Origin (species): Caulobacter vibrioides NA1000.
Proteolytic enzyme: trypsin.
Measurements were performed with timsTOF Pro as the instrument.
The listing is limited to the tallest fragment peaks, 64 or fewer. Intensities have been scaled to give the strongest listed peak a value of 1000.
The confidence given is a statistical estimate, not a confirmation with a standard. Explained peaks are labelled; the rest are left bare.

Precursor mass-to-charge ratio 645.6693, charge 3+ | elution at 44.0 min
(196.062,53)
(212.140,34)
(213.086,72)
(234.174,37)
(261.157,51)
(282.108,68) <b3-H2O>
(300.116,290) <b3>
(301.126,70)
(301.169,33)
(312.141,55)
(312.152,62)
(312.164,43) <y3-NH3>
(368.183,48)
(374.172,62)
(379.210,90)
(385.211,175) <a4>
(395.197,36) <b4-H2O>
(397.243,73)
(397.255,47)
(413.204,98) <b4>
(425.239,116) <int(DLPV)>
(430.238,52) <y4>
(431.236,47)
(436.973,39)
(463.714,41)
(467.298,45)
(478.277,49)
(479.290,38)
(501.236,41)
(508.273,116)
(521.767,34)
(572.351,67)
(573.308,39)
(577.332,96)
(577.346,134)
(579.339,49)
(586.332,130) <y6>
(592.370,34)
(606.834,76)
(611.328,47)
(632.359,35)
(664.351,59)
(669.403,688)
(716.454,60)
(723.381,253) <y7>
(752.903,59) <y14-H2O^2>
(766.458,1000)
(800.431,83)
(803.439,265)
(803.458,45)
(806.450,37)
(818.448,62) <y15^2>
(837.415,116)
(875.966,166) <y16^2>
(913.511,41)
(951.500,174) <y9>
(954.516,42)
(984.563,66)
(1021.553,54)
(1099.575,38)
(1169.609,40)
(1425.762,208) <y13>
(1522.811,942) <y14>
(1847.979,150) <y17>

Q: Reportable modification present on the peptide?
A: No, none.

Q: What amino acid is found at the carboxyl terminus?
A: Arginine, written R.

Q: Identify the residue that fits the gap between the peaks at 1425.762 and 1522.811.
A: Gap: 97.049 | Match: proline (P) | Residue mass: 97.053

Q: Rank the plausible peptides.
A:
1) SPDLPVDIFLDHGVTGPR, probability 99%
Looks chimeric with: HQIVVPEFAFPPGGLGIR (3+), giving b3 379.210, b4 478.277, y6 572.351, b5 577.346, y7 669.403, y8 766.458, b7 803.439, y10 984.563, b9 1021.553